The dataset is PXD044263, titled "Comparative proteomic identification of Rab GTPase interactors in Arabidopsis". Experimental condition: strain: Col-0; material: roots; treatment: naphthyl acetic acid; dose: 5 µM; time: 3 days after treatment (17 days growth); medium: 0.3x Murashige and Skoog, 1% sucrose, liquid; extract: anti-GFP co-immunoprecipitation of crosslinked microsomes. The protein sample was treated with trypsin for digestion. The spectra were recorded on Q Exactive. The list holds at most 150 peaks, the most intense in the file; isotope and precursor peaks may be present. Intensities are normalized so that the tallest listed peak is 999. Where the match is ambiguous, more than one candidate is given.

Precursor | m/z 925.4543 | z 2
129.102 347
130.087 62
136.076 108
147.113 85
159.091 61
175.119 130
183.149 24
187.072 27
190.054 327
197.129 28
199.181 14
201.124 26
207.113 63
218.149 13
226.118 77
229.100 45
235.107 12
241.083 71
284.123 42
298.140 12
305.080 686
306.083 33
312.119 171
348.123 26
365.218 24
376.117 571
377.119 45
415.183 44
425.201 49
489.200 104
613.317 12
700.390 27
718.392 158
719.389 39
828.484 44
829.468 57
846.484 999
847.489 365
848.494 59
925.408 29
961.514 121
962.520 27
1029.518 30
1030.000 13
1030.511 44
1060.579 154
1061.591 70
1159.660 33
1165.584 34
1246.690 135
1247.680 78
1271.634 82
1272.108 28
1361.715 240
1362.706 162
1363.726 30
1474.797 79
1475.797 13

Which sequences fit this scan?
[Acetyl]-M[Oxidation]DAIDSVVDPLRDFAK
Probability: 99%

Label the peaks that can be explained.
- 129.102: y1-H2O
- 130.087: y1-NH3
- 147.113: y1
- 187.072: int DA
- 190.054: b1
- 201.124: y2-NH3
- 218.149: y2
- 241.083: b2-CH4SO
- 305.080: b2
- 306.083: b2 13C
- 312.119: b3-CH4SO
- 348.123: a3
- 365.218: y3
- 376.117: b3
- 377.119: b3 13C
- 415.183: int DAID
- 425.201: b4-CH4SO
- 489.200: b4
- 828.484: y7-H2O
- 829.468: y7-NH3
- 846.484: y7
- 847.489: y7 13C
- 848.494: y7 13C2
- 961.514: y8
- 962.520: y8 13C
- 1060.579: y9
- 1061.591: y9 13C
- 1159.660: y10
- 1246.690: y11
- 1361.715: y12
- 1362.706: y12 13C
- 1474.797: y13
- 1475.797: y13 13C

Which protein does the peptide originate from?
Protein transport protein Sec61 subunit gamma-1 (SEC61G1, P0DI74), residues 1 to 16; the same sequence is also encoded elsewhere (other genes: 2).

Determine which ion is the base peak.
That's y7 at m/z 846.484, in other words the last 7 residues (PLRDFAK), charge 1+.

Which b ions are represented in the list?
b1, b2, b3 and b4.

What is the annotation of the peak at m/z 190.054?
Ion: b1. m/z: 190.054. Corresponds to the first residue (M), charge 1+.